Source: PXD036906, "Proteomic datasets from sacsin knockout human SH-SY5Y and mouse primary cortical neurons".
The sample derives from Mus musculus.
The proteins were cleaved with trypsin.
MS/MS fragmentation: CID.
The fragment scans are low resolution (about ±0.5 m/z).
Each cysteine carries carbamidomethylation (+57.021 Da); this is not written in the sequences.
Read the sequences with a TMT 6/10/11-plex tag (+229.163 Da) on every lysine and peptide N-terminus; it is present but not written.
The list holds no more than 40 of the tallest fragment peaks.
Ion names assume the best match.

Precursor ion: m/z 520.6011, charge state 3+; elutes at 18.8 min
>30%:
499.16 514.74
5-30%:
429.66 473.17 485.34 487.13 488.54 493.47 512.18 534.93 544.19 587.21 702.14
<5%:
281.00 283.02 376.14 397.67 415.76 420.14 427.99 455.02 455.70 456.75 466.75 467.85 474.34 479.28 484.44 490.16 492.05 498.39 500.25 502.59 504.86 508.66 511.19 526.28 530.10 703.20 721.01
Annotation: {"y(1) +K": 376.14, "y(2) +P": 473.17, "y(3) +N": 587.21, "y(5)++ +HD": 420.14, "y(7)++ +SA": 499.16, "y(8)++ +A": 534.93, "b(2) +M(ox)D": 492.05, "b(6)++": 429.66, "b(7)++ +D": 487.13, "b(8)++ +N": 544.19, "y(7)-H2O++": 490.16, "prec-H2O+++": 514.74, "y(2) iso1": 474.34}
Suggested sequence: M(ox)DASAHDNPK, 0.99
PTMs: oxidation on M1
Explained intensity: 67%
From protein: WD repeat-containing protein 47 (Wdr47, Q8CGF6)
Position in protein: 640-649
Organism: Mus musculus
Neutral mass: 1558.781 Da